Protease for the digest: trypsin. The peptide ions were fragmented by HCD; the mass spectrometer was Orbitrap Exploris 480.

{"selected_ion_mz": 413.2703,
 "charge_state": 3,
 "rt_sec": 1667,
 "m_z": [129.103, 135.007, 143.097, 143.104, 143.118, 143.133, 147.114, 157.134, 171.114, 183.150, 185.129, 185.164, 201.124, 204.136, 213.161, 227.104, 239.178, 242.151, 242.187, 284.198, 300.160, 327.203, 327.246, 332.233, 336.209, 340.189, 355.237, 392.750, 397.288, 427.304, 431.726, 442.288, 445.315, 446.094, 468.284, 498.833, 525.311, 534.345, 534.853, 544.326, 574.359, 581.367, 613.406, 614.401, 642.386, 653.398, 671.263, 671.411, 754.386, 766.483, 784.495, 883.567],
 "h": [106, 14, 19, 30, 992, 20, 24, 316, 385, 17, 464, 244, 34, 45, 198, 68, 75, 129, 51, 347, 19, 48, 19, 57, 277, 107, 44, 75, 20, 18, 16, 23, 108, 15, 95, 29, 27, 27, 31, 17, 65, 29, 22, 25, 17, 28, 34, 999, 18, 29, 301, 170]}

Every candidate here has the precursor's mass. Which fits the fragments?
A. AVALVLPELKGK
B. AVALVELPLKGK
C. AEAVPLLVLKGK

Best fit: A
Series b and y, matched ions: 16 for A, 13 for B and 4 for C.

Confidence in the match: high
Marked peaks: y1-H2O+ 129.103, a2+ 143.118, y1+ 147.114, int(AL-CO) 157.134, b2+ 171.114, int(AL) 185.129, int(LV-CO) 185.164, y2+ 204.136, int(LV) 213.161, int(PE) 227.104, b3+ 242.151, int(LK) 242.187, int(VAL) 284.198, y6-H2O++ 327.203, y3+ 332.233, y6++ 336.209, int(LPE) 340.189, b4+ 355.237, y7++ 392.750, y4-H2O+ 427.304, y8++ 442.288, y4+ 445.315, int(PELK) 468.284, y9++ 498.833, y10++ 534.345, y5+ 574.359, y6-H2O+ 653.398, y6+ 671.411, y7-H2O+ 766.483, y7+ 784.495, y8+ 883.567